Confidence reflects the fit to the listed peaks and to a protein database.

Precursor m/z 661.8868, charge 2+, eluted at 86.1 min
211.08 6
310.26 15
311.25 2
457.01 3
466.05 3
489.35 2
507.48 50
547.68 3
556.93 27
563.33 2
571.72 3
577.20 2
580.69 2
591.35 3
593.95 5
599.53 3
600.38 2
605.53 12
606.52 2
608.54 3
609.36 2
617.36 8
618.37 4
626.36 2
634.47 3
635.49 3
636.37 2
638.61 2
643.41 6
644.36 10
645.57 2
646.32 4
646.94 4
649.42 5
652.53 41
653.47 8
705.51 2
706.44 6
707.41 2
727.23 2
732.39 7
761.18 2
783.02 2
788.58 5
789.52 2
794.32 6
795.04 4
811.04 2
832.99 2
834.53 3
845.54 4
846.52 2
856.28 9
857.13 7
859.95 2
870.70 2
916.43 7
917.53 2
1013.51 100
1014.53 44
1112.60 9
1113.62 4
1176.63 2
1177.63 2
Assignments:
mz,ion
489.35,y4
617.36,y5 +Q
732.39,y6 +D
845.54,y7 +L
916.43,y8 +A
1013.51,y9 +P
507.48,y9^2
1112.60,y10 +V
556.93,y10^2
605.53,y11^2 +P
211.08,b2 +LP
310.26,b3 +V
591.35,b6 +PAL
706.44,b7 +D
834.53,b8 +Q
1176.63,b11 +TLQ
652.53,prec-H2O^2
618.37,y5+i
707.41,b7+i
846.52,y7+i
1014.53,y9+i
1113.62,y10+i
Proposed sequence: LPVPALDQTLQK (confidence 99%)
Mods: none
Theoretical neutral mass: 1321.7606 Da
Mass error: -1.1 ppm
Bond coverage: 9 of 11
Observed mass: 1321.759 Da

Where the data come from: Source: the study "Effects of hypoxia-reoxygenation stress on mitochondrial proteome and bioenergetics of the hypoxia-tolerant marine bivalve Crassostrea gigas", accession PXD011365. The sample material stems from Magallana gigas. Cleaved with trypsin. Fragmentation by CID. Fragments were measured at unit resolution, so match them within 0.5 m/z.